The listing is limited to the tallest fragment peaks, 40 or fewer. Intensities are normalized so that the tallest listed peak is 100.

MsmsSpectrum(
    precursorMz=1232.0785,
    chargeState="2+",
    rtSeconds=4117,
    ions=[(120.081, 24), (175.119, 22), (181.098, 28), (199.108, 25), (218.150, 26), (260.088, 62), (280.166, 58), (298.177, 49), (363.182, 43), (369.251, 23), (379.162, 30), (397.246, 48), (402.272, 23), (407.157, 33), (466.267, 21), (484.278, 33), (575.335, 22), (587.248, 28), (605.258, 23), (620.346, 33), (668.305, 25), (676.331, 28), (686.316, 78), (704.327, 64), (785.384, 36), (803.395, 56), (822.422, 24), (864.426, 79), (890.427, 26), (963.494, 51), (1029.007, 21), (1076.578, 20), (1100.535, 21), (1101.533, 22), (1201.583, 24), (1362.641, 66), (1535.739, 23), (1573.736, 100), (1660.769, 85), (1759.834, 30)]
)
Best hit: SGDFPTVVSPNPENAEAMSMAIAK (90%)
Mods: none
Chemical formula: C105H167N27O37S2
Monoisotopic mass: 2462.1458 Da
Precursor error: -1.3 ppm
Bond coverage: 11 of 23
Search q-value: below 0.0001
Precursor neutral mass: 2462.142 Da
Residues the ladder does not order: S1-D3, P5-T6, P10-N11, P12-E16, A17-M18, S19-M20, A21-I22, A23-K24
Identified fragments:
218.150: y2 +AK
402.272: y4 +AI
620.346: y6 +SM
822.422: y8 +AM
1362.641: y13
1573.736: y15 +PN
1660.769: y16 +S
1759.834: y17 +V
1029.007: y20++ +PTV
260.088: b3 +SGD
407.157: b4 +F
605.258: b6 +PT
704.327: b7 +V
803.395: b8 +V
890.427: b9 +S
1101.533: b11 +PN
587.248: b6-H2O
686.316: b7-H2O
785.384: b8-H2O
379.162: a4
676.331: a7
181.098: int PT-H2O
199.108: int PT
280.166: int PTV-H2O
298.177: int PTV
397.246: int PTVV
484.278: int PTVVS
120.081: imm(F)

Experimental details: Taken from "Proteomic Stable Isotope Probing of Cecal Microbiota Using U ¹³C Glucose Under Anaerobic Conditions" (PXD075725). Peptides were generated by digestion with trypsin. The instrument was Orbitrap Fusion Lumos, and the fragmentation method was HCD.